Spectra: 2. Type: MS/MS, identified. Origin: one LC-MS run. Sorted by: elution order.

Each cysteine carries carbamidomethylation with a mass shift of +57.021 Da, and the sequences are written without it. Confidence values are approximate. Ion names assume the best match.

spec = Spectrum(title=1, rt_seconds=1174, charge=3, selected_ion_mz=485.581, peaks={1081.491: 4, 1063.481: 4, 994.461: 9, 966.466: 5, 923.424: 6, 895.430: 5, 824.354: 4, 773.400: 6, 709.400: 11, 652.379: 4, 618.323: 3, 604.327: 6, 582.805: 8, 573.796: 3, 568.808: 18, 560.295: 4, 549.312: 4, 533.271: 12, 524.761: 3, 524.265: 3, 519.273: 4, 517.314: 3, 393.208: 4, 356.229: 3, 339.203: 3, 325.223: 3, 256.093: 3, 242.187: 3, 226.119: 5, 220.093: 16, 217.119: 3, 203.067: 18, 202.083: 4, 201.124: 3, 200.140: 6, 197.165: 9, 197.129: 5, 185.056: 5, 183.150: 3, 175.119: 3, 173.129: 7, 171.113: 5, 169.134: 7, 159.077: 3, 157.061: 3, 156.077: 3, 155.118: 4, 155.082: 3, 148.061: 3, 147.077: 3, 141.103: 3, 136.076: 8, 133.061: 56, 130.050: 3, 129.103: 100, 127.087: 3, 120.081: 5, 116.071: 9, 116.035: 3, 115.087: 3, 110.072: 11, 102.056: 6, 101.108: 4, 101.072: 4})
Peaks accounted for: 133.06: y1 | 220.09: y2 | 242.19: b2 | 533.27: b9(2+) | 582.81: b10(2+) | 618.32: b11(2+) | 116.04: y1-NH3 | 202.08: y2-H2O | 203.07: y2-NH3 | 524.27: b9-H2O(2+) | 524.76: b9-NH3(2+) | 573.80: b10-H2O(2+) | 101.11: a1 | 102.06: imm E | 136.08: imm Y
ID: KISSNYRESVASN, probability 90%
Formula: C60H99N19O23
Matched intensity: 31%
Bond coverage: 5 of 12
Protein match: Uncharacterized protein (BOX15_Mlig011350g1, A0A267EXP9)
Species: Macrostomum lignano
Order not fixed by the main ion series: K1-I2, S3-S9

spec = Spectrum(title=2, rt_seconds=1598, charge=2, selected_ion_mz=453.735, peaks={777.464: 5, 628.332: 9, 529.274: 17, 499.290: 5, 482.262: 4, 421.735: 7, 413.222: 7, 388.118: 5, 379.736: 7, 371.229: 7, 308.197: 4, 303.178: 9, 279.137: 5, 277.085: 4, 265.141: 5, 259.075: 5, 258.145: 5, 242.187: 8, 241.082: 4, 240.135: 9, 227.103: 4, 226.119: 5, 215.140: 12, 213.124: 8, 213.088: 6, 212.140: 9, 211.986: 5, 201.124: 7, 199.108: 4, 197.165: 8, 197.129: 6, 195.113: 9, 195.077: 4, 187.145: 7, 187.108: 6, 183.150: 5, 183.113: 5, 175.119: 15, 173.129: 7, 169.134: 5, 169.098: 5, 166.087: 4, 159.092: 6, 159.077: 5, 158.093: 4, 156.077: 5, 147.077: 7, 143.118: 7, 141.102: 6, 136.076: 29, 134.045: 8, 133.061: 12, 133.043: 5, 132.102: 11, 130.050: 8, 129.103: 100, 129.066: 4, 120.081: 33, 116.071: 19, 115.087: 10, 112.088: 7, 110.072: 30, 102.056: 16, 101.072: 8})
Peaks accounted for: 132.10: y1 | 279.14: y2 | 258.15: b2 | 371.23: b3 | 499.29: b4 | 628.33: b5 | 215.14: y2-CH4SO | 240.14: b2-H2O | 482.26: b4-NH3 | 421.74: prec-CH4SO(2+) | 101.07: imm Q | 102.06: imm E
ID: KELQEM(ox)L, probability 90%
Formula: C38H67N9O14S
Matched intensity: 16%
Bond coverage: 5 of 6
Order not fixed by the main ion series: K1-E2

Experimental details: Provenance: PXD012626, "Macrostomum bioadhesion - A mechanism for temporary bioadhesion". Origin (species): Macrostomum lignano. The study identifies the proteins behind temporary adhesion in the flatworm Macrostomum lignano. Adhesive footprints from intact and tail-amputated worms, deglycosylated tail tissue, and lectin PNA pull-downs with blocked-lectin controls were analysed by LC-MS/MS after digestion with different proteases. Conditions of this sample: strain: DV1; material: tail tissue; extract: deglycosylated. Protein cleavage by Lys-N. Instrument: Q Exactive (fragmentation by HCD).